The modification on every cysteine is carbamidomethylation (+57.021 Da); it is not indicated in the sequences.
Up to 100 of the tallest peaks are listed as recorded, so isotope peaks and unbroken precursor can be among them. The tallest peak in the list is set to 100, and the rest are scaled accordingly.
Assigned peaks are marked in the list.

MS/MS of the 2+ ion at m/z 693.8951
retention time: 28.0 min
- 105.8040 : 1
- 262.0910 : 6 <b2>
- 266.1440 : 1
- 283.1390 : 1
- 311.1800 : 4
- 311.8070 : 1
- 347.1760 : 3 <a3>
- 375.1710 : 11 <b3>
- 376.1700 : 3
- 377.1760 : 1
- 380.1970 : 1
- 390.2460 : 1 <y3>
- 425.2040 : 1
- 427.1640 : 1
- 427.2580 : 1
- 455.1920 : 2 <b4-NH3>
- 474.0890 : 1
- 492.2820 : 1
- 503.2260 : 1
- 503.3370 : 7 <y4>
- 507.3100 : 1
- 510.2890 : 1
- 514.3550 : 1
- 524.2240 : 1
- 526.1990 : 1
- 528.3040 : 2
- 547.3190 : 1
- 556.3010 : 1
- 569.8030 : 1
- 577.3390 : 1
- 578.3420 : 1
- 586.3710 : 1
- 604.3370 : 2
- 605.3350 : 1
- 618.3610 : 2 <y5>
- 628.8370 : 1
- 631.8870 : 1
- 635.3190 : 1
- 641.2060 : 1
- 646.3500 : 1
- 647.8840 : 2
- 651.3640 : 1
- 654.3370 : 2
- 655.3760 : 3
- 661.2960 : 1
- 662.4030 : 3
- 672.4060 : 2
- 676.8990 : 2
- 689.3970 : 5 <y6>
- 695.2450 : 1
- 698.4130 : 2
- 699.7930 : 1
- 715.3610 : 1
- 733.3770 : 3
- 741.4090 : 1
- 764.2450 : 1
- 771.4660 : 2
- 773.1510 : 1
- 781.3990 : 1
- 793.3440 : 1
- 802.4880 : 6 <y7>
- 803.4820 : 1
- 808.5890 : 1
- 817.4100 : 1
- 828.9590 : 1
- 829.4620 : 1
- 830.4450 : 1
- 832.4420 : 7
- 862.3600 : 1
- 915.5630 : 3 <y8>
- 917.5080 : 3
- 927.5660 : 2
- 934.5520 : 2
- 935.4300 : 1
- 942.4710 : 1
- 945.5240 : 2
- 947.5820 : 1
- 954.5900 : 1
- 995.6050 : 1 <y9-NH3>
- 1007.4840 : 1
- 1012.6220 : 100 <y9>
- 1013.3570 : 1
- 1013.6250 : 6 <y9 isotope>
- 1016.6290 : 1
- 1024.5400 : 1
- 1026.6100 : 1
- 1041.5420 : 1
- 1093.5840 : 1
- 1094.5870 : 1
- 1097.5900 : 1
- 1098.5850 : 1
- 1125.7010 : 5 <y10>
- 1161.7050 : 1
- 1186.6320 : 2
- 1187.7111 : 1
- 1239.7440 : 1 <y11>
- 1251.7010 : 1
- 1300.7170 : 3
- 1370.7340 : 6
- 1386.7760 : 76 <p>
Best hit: M[Oxidation]NIPLIADISKR
Reliability: confident, 99%
Mods: oxidation on M1
Calculated monoisotopic mass: 1385.7701 Da
Explained intensity: 68%
Backbone bonds with an ion: 9 of 11
Order not shown by the fragments: S10-R12

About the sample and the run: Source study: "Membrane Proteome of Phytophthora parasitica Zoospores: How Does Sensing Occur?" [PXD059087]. The analysed material came from Phytophthora nicotianae. Recorded for this sample: material: zoospore flagella membrane fraction; time: zoospore stage; medium: V8 liquid medium, then 2% water agar for 7 days, zoospores released in water; extract: membrane-enriched (Mem-PER), SDS-PAGE gel band in-gel tryptic digest. Enzyme: trypsin. Measurements were performed with timsTOF Pro as the instrument.